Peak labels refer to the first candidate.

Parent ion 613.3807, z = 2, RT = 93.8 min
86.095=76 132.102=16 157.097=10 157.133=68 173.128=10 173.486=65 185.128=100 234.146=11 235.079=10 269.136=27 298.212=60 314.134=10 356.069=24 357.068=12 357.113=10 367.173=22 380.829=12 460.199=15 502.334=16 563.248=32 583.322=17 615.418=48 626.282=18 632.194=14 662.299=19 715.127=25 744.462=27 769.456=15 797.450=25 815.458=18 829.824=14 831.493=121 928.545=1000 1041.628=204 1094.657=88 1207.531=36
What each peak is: 132.102 is y(1); 502.334 is y(4); 615.418 is y(5); 744.462 is y(6); 831.493 is y(7); 928.545 is y(8); 1041.628 is y(9); 185.128 is b(2); 298.212 is b(3); 1094.657 is b(10); 157.133 is a(2); 314.134 is internal-PSE; 583.322 is internal-PSELR; 86.095 is imm. L/I
Best match: ALLPSELRTLI, near certain, 99%
Molecular formula: C56H100N14O16 | Share of listed intensity explained: 81% | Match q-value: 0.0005 | Protein match: Alpha-protein kinase 1 (ALPK1, Q96QP1) | Organism: Homo sapiens | Neutral mass: 1224.747 Da | Residues whose order the peaks leave open: A1-L2, R8-L10

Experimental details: Material from Homo sapiens was analysed. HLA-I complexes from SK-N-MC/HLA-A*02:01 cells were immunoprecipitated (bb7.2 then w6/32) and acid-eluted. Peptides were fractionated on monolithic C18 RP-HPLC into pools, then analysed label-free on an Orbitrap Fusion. Conditions of this sample: run type: fraction series; strain: SK-N-MC expressing HLA-A*02:01; material: cells; health: Ewing sarcoma; treatment: untreated; extract: HLA class I peptides (bb7.2 immunoprecipitation); fraction: 1. Digestion protocol: none (no protease). The experiment used Orbitrap Fusion as its mass spectrometer.